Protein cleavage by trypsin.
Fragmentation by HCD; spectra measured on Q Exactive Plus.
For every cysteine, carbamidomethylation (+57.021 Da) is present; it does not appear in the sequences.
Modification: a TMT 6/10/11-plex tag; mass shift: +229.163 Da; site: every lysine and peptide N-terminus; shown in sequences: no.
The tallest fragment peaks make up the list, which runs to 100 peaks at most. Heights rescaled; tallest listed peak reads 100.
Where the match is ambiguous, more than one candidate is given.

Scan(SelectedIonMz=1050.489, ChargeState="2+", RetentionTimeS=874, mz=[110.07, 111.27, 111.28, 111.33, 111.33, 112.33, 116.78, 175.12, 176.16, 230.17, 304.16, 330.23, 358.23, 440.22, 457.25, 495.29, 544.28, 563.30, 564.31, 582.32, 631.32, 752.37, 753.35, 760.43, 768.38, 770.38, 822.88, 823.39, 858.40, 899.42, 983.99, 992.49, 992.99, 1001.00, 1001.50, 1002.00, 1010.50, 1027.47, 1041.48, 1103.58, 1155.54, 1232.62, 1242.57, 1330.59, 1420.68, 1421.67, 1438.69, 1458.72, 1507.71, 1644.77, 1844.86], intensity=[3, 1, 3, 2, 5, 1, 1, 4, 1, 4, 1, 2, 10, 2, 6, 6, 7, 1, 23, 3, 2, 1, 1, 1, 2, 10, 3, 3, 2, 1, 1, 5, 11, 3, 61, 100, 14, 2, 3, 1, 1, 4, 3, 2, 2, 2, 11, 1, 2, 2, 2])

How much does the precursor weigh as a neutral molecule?
Take the m/z, subtract 1.00728, multiply what remains by 2, and you get 2098.963 Da.

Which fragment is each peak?
imm. H = 110.07; y1 = 175.12; cleaved tag = 230.17; a1 = 330.23; b1 = 358.23; y4-NH3 = 440.22; y4 = 457.25; b2 = 495.29; y5 = 544.28; b3-H3PO4 = 564.31; y7-H2O = 752.37; y7-NH3 = 753.35; b5-H3PO4 = 760.43; y7 = 770.38; y15-H3PO4^2+ = 822.88; y15-H3PO4^2+ M+1 = 823.39; b5 = 858.40; y8 = 899.42; precursor-H3PO4^2+ = 1001.50; precursor-H3PO4^2+ M+1 = 1002.00; y9 = 1027.47; precursor-H2O^2+ = 1041.48; b8-H3PO4 = 1103.58; y10 = 1155.54; b9-H3PO4 = 1232.62; y11 = 1242.57; b9 = 1330.59; y13-H2O = 1420.68; y13-NH3 = 1421.67; y13 = 1438.69; b11-H3PO4 = 1458.72; y14-H3PO4 = 1507.71; y15-H3PO4 = 1644.77

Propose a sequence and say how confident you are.
QHS[Phospho]PVSQQEPESPGQR, 99%